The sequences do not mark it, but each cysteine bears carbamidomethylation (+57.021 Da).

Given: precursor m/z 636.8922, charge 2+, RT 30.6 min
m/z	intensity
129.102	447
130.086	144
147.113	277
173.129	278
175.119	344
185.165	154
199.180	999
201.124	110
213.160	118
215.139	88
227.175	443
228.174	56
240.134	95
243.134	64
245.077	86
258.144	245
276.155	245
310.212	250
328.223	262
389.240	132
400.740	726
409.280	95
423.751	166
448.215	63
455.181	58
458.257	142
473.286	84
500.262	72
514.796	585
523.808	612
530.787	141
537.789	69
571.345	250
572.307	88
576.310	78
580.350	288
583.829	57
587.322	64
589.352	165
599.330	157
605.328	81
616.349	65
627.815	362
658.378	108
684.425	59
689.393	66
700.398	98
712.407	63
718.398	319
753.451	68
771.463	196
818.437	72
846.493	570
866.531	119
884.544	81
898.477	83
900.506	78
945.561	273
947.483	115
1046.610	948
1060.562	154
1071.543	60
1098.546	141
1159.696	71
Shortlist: {"IITVKESIIEK": 0.99}
Share of listed intensity explained: 65%
Neutral mass: 1271.770 Da
Fragment assignments: 147.113: y(1), 276.155: y(2), 389.240: y(3), 589.352: y(5), 718.398: y(6), 846.493: y(7), 423.751: y(7)(2+), 945.561: y(8), 473.286: y(8)(2+), 1046.610: y(9), 523.808: y(9)(2+), 1159.696: y(10), 580.350: y(10)(2+), 227.175: b(2), 328.223: b(3), 684.425: b(6), 771.463: b(7), 884.544: b(8), 129.102: y(1)-18, 130.086: y(1)-17, 258.144: y(2)-18, 571.345: y(5)-18, 310.212: b(3)-18, 409.280: b(4)-18, 753.451: b(7)-18, 866.531: b(8)-18, 199.180: a(2), 173.129: internal-TV-28, 201.124: internal-TV, 215.139: internal-IT, 243.134: internal-IE, 458.257: internal-TVKE
Likely co-fragmented peptide: VILEELKSEGR [z=2] - 175.119: y(1), 213.160: b(2), 448.215: y(4), 576.310: y(5), 689.393: y(6), 818.437: y(7), 947.483: y(8), 1060.562: y(9)

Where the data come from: Recorded for this sample: run type: standard. Dissociation method: HCD. Sample: chemically synthesised peptides.